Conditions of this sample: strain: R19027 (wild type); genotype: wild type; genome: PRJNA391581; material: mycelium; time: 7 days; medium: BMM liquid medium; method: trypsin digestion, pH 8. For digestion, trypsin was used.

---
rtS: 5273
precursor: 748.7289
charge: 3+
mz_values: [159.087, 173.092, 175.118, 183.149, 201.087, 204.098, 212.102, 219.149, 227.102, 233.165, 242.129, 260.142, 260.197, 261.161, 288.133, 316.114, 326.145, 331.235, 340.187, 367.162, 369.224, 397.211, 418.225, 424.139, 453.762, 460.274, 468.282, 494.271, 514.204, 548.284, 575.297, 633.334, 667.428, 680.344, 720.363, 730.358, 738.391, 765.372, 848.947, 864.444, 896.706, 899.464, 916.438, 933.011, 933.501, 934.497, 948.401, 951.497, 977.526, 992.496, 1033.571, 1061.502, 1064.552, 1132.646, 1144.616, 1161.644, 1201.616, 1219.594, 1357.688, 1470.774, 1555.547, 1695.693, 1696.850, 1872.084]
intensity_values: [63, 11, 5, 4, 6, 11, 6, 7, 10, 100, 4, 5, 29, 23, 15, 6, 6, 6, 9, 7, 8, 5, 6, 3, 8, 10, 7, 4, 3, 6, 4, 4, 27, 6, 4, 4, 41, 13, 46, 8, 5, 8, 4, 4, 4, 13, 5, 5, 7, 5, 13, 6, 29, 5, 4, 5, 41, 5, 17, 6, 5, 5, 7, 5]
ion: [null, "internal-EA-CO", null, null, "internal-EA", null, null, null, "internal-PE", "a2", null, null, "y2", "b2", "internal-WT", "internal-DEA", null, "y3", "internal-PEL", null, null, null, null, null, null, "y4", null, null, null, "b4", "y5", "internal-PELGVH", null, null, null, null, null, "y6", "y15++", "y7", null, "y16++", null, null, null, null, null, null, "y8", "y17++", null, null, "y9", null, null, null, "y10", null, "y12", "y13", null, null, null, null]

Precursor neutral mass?
It comes to 2243.165 Da, via (m/z − 1.00728) × 3.

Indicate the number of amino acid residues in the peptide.
Peptide length = 19 residues.

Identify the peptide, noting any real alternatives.
FIWTPELGVHSLVW[Trp->Kynurenin]DEALK
Est. probability: 90%
Not ruled out: none close

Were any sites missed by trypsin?
There are none.

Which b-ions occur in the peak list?
b2 and b4.

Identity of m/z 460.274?
That's y4 at m/z 460.274, in other words the last 4 residues (EALK), charge 1+.